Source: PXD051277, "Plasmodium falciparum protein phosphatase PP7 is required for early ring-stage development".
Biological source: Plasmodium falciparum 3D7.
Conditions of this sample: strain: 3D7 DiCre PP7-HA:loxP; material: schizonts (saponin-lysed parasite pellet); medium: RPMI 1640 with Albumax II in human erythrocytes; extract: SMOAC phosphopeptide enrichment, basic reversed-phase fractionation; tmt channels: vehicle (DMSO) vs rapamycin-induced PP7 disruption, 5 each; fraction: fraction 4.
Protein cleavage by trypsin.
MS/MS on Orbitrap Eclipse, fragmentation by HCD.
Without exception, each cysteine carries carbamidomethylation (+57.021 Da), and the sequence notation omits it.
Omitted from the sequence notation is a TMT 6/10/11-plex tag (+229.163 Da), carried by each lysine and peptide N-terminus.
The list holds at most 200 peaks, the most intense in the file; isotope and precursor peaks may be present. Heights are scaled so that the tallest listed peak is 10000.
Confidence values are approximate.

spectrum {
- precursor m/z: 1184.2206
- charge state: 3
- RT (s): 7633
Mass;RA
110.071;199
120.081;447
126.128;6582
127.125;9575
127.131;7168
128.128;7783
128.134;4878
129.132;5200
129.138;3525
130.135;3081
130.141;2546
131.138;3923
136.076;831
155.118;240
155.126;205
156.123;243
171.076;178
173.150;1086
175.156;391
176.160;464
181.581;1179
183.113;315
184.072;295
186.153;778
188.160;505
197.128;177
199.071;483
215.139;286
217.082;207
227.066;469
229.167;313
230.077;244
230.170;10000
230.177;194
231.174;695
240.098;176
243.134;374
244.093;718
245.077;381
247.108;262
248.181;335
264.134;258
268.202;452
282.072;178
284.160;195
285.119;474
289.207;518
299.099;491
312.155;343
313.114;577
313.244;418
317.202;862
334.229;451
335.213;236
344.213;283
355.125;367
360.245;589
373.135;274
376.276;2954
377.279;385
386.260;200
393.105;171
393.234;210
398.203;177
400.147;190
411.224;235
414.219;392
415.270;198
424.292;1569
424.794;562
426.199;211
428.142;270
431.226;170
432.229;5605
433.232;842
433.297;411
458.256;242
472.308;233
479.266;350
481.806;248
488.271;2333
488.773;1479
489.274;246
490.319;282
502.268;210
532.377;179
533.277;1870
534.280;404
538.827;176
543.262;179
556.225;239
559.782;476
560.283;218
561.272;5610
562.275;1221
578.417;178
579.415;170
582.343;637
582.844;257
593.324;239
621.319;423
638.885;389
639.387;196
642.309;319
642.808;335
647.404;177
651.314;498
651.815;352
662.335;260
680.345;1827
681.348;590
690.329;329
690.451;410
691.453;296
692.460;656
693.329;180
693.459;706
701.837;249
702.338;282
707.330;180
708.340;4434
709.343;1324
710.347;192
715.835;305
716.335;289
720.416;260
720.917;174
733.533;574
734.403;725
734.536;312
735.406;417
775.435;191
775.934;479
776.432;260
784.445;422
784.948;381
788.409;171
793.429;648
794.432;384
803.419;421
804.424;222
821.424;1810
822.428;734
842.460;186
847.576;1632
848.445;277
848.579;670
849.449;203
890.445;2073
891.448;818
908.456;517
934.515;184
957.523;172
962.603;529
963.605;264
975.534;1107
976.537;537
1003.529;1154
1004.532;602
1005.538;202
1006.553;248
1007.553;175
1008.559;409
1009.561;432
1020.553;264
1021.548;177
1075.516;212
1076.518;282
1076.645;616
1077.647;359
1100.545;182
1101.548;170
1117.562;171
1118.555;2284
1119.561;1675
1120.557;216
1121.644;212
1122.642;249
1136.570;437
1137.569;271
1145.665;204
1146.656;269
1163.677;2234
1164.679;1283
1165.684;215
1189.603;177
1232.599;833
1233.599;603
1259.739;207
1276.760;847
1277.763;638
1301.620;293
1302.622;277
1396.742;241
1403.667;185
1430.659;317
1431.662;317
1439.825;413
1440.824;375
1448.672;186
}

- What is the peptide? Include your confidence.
  SDEFLS[Phospho]LDNS[Phospho]EIEDQYISNDNKK (99%)

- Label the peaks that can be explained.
  376.28 y1, 733.53 y2, 847.58 y3, 424.29 y3^2, 962.60 y4, 481.81 y4^2, 1076.65 y5, 538.83 y5^2, 1163.68 y6, 582.34 y6^2, 1276.76 y7, 638.89 y7^2, 1439.83 y8, 720.42 y8^2, 784.45 y9^2, 317.20 b1, 432.23 b2, 561.27 b3, 708.34 b4, 821.42 b5, 1145.67 y6-H2O, 1146.66 y6-NH3, 1259.74 y7-NH3, 775.44 y9-H2O^2, 775.93 y9-NH3^2, 414.22 b2-H2O, 543.26 b3-H2O, 690.33 b4-H2O, 803.42 b5-H2O, 890.45 b6-H3PO4, 1003.53 b7-H3PO4, 1118.56 b8-H3PO4, 1232.60 b9-H3PO4, 289.21 a1, 533.28 a3, 680.35 a4, 793.43 a5, 215.14 internal-EI-CO, 217.08 internal-DE-CO, 227.07 internal-DE-H2O, 230.08 internal-DN, 243.13 internal-EI, 244.09 internal-DQ, 245.08 internal-DE, 355.13 internal-EDQ-H2O, 373.14 internal-EDQ, 472.31 internal-NK, 120.08 immonium F, 136.08 immonium Y, 230.17 tag ion, 126.13 reporter, 127.13 reporter, 127.13 reporter, 128.13 reporter, 128.13 reporter, 129.13 reporter, 129.14 reporter, 130.14 reporter, 130.14 reporter, 131.14 reporter, 231.17 tag ion M+1, 377.28 y1 M+1, 424.79 y3^2 M+1, 433.23 b2 M+1, 534.28 a3 M+1, 562.28 b3 M+1, 582.84 y6^2 M+1, 639.39 y7^2 M+1, 681.35 a4 M+1, 709.34 b4 M+1, 710.35 b4 M+2, 720.92 y8^2 M+1, 734.54 y2 M+1, 776.43 y9-NH3^2 M+1, 784.95 y9^2 M+1, 794.43 a5 M+1, 804.42 b5-H2O M+1, 822.43 b5 M+1, 848.58 y3 M+1, 891.45 b6-H3PO4 M+1, 963.61 y4 M+1, 1004.53 b7-H3PO4 M+1, 1005.54 b7-H3PO4 M+2, 1077.65 y5 M+1, 1119.56 b8-H3PO4 M+1, 1120.56 b8-H3PO4 M+2, 1164.68 y6 M+1, 1165.68 y6 M+2, 1233.60 b9-H3PO4 M+1, 1277.76 y7 M+1, 1440.82 y8 M+1

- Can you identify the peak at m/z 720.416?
  Identity of m/z 720.416: y8^2 - the last 8 residues (YISNDNKK), charge 2+.